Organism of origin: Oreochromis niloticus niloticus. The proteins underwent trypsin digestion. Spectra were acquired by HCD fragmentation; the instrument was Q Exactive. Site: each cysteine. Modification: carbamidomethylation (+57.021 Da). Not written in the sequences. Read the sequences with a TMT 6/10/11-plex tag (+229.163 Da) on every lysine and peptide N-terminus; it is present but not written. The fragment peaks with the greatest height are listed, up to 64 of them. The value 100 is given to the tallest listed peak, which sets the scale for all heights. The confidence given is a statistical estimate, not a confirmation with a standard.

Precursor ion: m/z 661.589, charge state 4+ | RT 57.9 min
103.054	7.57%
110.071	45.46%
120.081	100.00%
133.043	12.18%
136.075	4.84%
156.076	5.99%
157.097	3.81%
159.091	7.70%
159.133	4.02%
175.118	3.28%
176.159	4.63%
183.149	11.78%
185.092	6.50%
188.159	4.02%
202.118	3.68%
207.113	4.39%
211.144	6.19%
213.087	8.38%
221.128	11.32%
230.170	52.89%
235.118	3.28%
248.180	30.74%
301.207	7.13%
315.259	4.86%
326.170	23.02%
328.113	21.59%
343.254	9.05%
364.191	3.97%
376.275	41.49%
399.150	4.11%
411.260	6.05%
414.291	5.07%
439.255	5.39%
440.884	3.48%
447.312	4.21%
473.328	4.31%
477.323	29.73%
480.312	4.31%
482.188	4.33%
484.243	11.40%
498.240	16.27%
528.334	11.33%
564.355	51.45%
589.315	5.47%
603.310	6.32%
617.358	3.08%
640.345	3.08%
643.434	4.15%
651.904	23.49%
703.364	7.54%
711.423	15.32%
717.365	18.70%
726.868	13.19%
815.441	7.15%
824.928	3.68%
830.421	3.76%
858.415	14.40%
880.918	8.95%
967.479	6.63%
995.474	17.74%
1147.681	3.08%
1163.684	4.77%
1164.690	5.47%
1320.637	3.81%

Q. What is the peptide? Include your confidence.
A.
- LHCSMHPLDIPDDATFSTK: 99%

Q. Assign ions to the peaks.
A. 110.071 = immonium H | 120.081 = immonium F | 133.043 = immonium C(cam) | 183.149 = internal-PL-CO | 185.092 = internal-PD-CO | 211.144 = internal-PL | 213.087 = internal-PD | 230.170 = whole tag | 235.118 = internal-HP | 315.259 = a1 | 326.170 = internal-PLD | 328.113 = internal-PDD | 343.254 = b1 | 364.191 = b4(2+) | 376.275 = y1 | 399.150 = internal-PDDA | 439.255 = internal-PLDI | 440.884 = b9(3+) | 477.323 = y2 | 480.312 = b2 | 498.240 = b6(2+) | 564.355 = y3 | 603.310 = b8(2+) | 640.345 = b3 | 711.423 = y4 | 717.365 = b10(2+) | 824.928 = y13(2+) | 830.421 = a5 | 858.415 = b5 | 880.918 = b13(2+) | 967.479 = a6 | 995.474 = b6 | 1320.637 = b9

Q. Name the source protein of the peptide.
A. Ependymin-1 (epd, I3J9F5), residues 100 to 118.

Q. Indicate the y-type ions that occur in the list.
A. y1, y2, y3, y4 and y13.

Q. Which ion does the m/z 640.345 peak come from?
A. m/z 640.345 is due to b3, that is, the first 3 residues (LHC), charge 1+.

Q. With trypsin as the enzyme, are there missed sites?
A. Missed sites: 0.